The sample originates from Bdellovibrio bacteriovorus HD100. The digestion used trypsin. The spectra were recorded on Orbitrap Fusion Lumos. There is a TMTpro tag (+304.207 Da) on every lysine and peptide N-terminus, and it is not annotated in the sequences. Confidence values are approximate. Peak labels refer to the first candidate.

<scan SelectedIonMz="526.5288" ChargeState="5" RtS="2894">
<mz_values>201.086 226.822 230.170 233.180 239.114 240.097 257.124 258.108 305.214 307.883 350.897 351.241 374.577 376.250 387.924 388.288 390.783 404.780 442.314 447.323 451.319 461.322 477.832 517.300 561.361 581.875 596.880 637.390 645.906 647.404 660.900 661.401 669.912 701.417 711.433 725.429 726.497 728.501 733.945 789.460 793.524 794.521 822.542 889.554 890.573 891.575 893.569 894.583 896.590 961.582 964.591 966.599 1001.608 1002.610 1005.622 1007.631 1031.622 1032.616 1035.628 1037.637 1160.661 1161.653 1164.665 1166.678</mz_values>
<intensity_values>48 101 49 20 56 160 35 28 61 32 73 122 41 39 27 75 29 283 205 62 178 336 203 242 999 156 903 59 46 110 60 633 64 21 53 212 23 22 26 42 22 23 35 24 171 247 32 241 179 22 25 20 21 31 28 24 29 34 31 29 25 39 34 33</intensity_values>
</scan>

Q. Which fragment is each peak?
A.
int EA: 201.086
int EQ-H2O: 240.097
int QQ: 257.124
int EQ: 258.108
whole tag: 305.214
y4+++: 351.241
b1: 376.250
b2++: 404.780
y2++: 442.314
y1: 451.319
b3++: 461.322
y3++: 477.832
b5++: 561.361
y5-NH3++: 581.875
b6++: 596.880
y6-NH3++: 645.906
b7++: 661.401
b8++: 725.429
b9++: 789.460

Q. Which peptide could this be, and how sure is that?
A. AKIEAAEQQPAKK 99%

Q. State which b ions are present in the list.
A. b1, b2, b3, b5, b6, b7, b8 and b9.

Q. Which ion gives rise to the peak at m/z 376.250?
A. The identity of the m/z 376.250 peak is b1: the first residue (A), charge 1+.

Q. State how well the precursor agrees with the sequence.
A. Expected m/z 526.5296; deviation -1.5 ppm.

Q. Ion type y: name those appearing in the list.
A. y1, y2, y3 and y4.